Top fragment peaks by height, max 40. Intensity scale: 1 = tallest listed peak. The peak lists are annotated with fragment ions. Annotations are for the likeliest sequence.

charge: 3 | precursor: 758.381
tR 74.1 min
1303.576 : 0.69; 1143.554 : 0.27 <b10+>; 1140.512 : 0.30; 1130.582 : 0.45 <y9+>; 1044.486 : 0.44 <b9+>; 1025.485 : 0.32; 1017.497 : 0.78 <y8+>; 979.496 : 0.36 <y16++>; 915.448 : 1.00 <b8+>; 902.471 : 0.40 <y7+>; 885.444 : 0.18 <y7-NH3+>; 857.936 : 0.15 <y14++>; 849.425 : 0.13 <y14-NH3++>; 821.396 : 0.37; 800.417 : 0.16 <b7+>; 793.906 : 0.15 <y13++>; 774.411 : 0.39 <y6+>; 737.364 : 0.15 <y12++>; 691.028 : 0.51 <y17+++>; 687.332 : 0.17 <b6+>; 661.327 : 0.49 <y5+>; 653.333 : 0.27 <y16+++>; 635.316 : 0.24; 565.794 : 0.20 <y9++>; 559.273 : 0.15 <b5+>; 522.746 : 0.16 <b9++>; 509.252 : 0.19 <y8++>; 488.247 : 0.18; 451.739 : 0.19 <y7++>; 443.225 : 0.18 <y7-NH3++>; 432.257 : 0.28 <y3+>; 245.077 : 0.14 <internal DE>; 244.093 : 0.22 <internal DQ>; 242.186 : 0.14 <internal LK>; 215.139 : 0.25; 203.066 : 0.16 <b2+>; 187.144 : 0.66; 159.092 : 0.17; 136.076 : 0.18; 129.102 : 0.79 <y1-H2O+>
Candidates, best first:
1. SDLKDQIDEVLDQLNDREK 99%
Mods: none
Taxon: Sulfurospirillum multivorans
Stretches of unproven order: S1-D2, K4-D5, N15-D16, R17-K19

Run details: Species listed for the study: Sulfurospirillum multivorans and Sulfurospirillum cavolei NBRC 109482. The sample: material: cells; extract: crude extract, short SDS gel cleanup. The proteins had been digested by trypsin. Instrument = Orbitrap Fusion; fragmentation = HCD.